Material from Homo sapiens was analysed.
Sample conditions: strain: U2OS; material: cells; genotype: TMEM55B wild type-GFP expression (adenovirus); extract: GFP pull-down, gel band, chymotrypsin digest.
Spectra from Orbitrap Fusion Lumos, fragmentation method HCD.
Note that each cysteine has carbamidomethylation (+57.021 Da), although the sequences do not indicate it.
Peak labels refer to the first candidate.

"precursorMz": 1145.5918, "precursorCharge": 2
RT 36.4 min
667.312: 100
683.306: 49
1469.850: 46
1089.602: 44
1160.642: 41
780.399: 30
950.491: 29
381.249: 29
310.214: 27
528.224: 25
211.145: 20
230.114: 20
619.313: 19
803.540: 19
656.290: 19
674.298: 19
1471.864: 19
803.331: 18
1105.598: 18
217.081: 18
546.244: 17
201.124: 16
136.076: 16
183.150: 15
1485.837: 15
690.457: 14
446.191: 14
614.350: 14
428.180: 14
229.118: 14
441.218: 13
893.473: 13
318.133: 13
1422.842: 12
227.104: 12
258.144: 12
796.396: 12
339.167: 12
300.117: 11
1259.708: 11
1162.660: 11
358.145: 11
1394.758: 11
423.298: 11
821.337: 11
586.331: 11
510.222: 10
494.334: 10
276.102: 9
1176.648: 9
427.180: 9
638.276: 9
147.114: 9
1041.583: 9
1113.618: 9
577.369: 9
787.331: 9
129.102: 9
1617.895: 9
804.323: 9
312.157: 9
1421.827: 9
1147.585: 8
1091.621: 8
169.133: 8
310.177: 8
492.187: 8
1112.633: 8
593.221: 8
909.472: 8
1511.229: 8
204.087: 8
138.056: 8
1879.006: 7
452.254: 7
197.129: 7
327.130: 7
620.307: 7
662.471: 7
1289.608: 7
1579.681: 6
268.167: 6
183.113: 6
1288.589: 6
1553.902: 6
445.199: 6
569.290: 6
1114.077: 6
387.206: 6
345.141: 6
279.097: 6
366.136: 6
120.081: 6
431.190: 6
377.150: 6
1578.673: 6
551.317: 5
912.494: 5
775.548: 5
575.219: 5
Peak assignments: y1-H2O 129.102 | immonium Y 136.076 | y1 147.114 | a2 201.124 | b2 229.118 | VAP internal 268.167 | TDT-H2O internal 300.117 | y2 310.177 | PLV internal 310.214 | b3-H2O 312.157 | TDT internal 318.133 | DTQ-H2O internal 327.130 | DTQ internal 345.141 | PEM internal 358.145 | TQM(+15.99) internal 377.150 | PLVA internal 381.249 | PVIL internal 423.298 | b4-H2O 427.180 | y3 441.218 | b4 445.199 | TDTQ internal 446.191 | b5 546.244 | PLVAPV internal 577.369 | b6-H2O 656.290 | y5 667.312 | b6 674.298 | y6 780.399 | b7-H2O 803.331 | b7 821.337 | y7 893.473 | y9 1089.602 | y10 1160.642 | y11 1259.708 | y13 1469.850
Candidate: EVTDTQM(+15.99)PLVAPVILPEMYK
Confidence: very strong, 99%
Other contenders: nothing close
Modified residues: oxidation on M7 | Formula: C103H168N22O32S2 | Calculated monoisotopic mass: 2289.1636 Da | Cleavages seen: 14 of 19 | Protein match: Importin-9 (IPO9, Q96P70) | Position in protein: 176-195